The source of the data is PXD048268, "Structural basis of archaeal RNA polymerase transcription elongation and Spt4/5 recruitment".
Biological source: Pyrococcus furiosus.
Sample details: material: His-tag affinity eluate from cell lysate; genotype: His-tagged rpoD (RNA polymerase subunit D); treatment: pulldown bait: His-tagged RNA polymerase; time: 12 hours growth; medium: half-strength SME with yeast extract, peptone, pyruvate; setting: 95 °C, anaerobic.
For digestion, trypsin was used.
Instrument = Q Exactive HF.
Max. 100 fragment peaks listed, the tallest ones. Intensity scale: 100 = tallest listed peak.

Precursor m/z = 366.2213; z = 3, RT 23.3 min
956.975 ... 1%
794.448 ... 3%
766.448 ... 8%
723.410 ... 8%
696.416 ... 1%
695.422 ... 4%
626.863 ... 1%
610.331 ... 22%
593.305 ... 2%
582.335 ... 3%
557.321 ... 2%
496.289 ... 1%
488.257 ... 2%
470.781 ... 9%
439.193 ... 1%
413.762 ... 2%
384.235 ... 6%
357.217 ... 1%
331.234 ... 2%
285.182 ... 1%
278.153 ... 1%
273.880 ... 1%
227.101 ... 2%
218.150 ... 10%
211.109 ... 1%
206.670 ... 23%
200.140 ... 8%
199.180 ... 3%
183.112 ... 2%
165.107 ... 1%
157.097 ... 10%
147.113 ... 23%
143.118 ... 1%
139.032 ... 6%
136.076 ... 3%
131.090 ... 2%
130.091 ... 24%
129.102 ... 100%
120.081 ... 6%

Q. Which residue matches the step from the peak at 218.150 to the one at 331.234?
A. The separation is 113.084, consistent with leucine or isoleucine (L/I) at residue mass 113.084.

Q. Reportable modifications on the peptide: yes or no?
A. None to report.

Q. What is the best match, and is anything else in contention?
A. GVNIRPELAK
Estimated confidence: very strong

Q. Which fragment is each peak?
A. 129.102 -> a2; 147.113 -> y1; 157.097 -> b2; 200.140 -> y2-H2O; 218.150 -> y2; 227.101 -> int(PE); 331.234 -> y3; 357.217 -> y6²⁺; 384.235 -> int(NIR); 413.762 -> y7²⁺; 470.781 -> y8²⁺; 496.289 -> int(IRPE); 695.422 -> y6-H2O

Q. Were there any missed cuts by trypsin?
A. Zero.

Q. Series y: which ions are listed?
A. y1, y2, y3, y6, y7 and y8.